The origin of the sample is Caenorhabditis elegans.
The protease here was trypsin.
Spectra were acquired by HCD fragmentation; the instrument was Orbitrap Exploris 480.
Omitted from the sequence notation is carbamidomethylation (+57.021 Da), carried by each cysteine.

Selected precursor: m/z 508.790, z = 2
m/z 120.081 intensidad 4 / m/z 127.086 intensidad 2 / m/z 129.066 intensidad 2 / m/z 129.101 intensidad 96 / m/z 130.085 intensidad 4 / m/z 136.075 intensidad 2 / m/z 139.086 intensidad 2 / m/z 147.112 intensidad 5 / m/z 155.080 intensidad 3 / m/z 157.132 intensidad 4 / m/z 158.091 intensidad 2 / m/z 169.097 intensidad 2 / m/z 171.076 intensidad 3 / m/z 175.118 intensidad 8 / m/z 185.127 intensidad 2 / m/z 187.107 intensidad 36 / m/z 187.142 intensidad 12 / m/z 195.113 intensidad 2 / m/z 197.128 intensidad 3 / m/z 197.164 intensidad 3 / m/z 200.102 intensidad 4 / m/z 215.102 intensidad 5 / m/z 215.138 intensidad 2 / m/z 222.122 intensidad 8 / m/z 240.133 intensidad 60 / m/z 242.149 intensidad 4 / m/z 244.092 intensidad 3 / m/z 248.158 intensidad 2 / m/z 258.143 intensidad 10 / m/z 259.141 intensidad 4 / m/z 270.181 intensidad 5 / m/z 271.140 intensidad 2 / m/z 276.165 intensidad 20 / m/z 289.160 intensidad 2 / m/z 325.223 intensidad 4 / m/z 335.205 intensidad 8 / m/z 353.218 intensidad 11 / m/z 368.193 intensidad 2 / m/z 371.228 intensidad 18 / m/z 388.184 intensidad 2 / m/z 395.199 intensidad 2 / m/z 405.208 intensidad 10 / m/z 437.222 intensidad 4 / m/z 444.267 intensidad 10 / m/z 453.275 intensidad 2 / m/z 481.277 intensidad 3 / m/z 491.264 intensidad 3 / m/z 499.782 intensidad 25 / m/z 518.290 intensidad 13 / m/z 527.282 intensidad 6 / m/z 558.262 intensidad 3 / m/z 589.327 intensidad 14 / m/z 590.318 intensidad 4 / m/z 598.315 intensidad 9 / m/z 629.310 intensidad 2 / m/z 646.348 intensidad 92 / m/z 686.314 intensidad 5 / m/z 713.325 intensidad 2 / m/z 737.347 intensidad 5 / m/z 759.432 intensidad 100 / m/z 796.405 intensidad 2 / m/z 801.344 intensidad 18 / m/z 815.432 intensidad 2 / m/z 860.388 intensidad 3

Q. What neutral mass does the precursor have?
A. 1015.565 Da = 2 × (m/z − 1.00728).

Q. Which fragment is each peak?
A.
129.07  internal-GA
157.13  internal-AI-CO
158.09  y1-NH3
175.12  y1
185.13  internal-AI
240.13  b2-H2O
242.15  internal-LGA
258.14  b2
259.14  y2-NH3
276.17  y2
353.22  b3-H2O
371.23  b3
388.18  y3-NH3
405.21  y3
444.27  y8^2+
481.28  b5-H2O
499.78  precursor-H2O^2+
518.29  y4
589.33  y5
646.35  y6
759.43  y7

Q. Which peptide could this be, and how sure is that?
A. EKLGAIETR
Assignment confidence: 0.99

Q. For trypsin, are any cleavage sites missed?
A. The sequence shows 1: after K2.

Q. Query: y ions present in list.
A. y1, y2, y3, y4, y5, y6, y7 and y8.